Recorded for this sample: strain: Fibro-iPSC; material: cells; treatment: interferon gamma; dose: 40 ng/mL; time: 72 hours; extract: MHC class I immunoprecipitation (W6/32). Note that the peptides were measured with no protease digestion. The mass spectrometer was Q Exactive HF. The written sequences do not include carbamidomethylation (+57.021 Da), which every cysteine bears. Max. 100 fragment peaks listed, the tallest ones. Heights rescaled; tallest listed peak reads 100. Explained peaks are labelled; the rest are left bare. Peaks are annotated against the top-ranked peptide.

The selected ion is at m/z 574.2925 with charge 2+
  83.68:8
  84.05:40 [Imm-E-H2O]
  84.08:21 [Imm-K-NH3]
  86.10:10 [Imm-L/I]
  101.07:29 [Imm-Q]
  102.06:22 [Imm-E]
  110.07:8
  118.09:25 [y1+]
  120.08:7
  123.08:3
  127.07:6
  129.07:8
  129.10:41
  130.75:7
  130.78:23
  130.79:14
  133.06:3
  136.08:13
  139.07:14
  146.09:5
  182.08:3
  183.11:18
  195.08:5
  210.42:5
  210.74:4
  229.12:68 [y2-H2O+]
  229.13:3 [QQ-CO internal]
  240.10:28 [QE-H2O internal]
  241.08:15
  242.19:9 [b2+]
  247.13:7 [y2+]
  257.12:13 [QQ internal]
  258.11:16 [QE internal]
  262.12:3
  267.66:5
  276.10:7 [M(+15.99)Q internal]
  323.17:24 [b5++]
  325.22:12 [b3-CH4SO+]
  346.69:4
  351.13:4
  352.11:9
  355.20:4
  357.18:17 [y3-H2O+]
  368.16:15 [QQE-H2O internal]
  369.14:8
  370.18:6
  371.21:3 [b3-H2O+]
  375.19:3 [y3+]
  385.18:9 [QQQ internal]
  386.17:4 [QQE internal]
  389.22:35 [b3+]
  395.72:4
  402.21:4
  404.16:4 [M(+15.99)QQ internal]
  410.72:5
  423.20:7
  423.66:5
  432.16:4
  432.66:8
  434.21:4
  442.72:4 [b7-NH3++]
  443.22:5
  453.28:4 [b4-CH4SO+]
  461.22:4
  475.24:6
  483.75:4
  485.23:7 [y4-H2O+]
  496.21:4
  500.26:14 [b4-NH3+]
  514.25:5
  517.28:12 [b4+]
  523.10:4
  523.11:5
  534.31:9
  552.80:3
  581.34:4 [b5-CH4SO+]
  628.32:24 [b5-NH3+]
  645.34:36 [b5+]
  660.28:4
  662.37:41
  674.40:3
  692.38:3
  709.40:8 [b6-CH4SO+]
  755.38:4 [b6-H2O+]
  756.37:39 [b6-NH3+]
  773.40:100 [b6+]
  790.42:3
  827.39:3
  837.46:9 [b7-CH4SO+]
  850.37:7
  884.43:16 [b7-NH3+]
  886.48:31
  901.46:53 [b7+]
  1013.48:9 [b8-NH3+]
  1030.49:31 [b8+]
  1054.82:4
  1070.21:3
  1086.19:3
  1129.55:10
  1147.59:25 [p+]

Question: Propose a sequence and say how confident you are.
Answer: KLM(+15.99)QQQQEV
Estimated confidence: 99%
Could also be: n/a